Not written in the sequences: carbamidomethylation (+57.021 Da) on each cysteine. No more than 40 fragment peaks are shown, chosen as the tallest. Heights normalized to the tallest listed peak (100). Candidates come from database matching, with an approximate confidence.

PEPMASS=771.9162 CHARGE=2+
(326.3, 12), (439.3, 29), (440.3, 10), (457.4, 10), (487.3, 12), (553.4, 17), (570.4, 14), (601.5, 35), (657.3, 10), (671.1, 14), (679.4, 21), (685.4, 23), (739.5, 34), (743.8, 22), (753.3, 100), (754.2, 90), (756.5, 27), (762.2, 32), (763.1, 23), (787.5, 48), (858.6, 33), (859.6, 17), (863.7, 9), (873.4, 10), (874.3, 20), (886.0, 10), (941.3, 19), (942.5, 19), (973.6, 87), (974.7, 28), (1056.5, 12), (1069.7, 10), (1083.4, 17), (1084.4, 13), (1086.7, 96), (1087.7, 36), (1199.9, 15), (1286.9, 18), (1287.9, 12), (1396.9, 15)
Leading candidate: NAASIIDAWNNLLK
Assignment confidence: near certain
Modified residues: none
Elemental formula: C69H111N19O21
Calculated mass: 1541.8202 Da
Matched intensity: 60%
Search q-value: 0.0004
Measured neutral mass: 1541.818 Da
Peak identities:
601.5	y_5
787.5	y_6 +W
858.6	y_7 +A
973.6	y_8 +D
1086.7	y_9 +I
1199.9	y_10 +I
1286.9	y_11 +S
679.4	y_12++ +A
457.4	b_5
570.4	b_6 +I
685.4	b_7 +D
756.5	b_8 +A
942.5	b_9 +W
1056.5	b_10 +N
1396.9	b_13 +NLL
1069.7	y_9-NH3
326.3	b_4-H2O
439.3	b_5-H2O
553.4	b_6-NH3
487.3	y_4 or y_8++
859.6	y_7 isotope
974.7	y_8 isotope
1087.7	y_9 isotope
1287.9	y_11 isotope

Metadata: The sample is from Populus tremula x Populus alba. Recorded for this sample: strain: INRA 717-1B4; material: leaf; extract: chitin bead affinity pull-down, SDS-PAGE gel slice in-gel tryptic digest. Enzyme: trypsin. Acquisition was done on LTQ Orbitrap Velos. MS2 resolution: low (0.5 m/z tolerance).